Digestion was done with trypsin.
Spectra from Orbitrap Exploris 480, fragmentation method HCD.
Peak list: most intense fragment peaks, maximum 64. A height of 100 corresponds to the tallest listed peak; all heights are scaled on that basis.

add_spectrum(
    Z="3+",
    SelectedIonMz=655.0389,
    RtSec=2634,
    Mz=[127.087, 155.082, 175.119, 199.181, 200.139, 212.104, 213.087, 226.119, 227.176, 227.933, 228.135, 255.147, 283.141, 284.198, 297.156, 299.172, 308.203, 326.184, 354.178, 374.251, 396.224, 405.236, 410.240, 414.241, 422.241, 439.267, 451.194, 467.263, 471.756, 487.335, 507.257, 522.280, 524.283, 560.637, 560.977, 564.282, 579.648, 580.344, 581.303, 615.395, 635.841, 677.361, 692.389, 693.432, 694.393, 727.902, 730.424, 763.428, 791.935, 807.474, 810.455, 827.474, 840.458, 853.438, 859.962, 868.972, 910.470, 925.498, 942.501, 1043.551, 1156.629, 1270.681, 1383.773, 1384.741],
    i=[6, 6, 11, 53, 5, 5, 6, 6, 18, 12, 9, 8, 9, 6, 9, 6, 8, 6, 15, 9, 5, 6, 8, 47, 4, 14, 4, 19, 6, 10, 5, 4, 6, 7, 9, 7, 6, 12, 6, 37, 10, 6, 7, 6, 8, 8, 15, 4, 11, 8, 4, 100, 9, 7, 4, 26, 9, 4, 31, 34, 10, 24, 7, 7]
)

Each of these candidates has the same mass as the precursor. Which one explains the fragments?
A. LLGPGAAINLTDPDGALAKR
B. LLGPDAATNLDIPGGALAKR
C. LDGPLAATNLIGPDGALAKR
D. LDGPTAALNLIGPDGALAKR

Select A (LLGPGAAINLTDPDGALAKR). Matched b and y ions stand at 28 for A, 12 for B, 10 for C and 10 for D.

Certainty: very strong
Fragment annotation: 127.087 [internal-GP-28]; 155.082 [internal-GP]; 175.119 [y1]; 199.181 [a2]; 200.139 [internal-AK]; 212.104 [internal-GPG]; 213.087 [internal-DP]; 226.119 [internal-PGA]; 227.176 [b2]; 228.135 [internal-IN]; 283.141 [internal-GPGA]; 284.198 [b3]; 297.156 [internal-PGAA]; 299.172 [internal-AIN]; 308.203 [y6(2+)]; 374.251 [y3]; 405.236 [y8-18(2+)]; 410.240 [internal-PGAAI]; 414.241 [y8(2+)]; 471.756 [y9(2+)]; 487.335 [y4]; 522.280 [y10(2+)]; 524.283 [internal-PGAAIN]; 579.648 [y18(3+)]; 580.344 [b7]; 615.395 [y6]; 635.841 [y12(2+)]; 692.389 [y13(2+)]; 693.432 [b8]; 727.902 [y14(2+)]; 730.424 [y7]; 763.428 [y15(2+)]; 791.935 [y16(2+)]; 807.474 [b9]; 810.455 [y8-17]; 827.474 [y8]; 840.458 [y17(2+)]; 859.962 [y18-18(2+)]; 868.972 [y18(2+)]; 925.498 [y19(2+)]; 942.501 [y9]; 1043.551 [y10]; 1156.629 [y11]; 1270.681 [y12]; 1383.773 [y13]